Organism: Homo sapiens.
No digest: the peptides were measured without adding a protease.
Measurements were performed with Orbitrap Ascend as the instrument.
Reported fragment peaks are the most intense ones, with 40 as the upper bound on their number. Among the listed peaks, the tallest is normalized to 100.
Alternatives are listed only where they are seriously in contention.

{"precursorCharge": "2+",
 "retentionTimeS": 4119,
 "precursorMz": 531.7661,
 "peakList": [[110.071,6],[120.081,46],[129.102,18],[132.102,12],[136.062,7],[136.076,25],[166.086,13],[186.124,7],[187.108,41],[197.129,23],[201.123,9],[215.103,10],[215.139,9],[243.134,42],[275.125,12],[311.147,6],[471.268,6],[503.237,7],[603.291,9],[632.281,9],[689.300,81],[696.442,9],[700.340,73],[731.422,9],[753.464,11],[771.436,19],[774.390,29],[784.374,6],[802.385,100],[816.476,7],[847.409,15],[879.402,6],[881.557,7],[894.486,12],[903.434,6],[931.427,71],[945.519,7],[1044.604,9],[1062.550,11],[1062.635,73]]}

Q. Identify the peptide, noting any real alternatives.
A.
- HHDLEGLEI [confident, 99%]

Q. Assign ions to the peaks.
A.
132.102,y1
275.125,b2
503.237,b4
632.281,b5
689.300,b6
802.385,b7
931.427,b8
243.134,y2-H2O
784.374,b7-H2O
774.390,a7
903.434,a8
110.071,H immonium

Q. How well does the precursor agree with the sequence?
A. Against the calculated m/z of 531.7644, the error is +3.3 ppm.

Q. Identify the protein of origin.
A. E3 ubiquitin-protein ligase MYCBP2 (MYCBP2, O75592), residues 3550 to 3558.

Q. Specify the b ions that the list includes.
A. b2, b4, b5, b6, b7 and b8.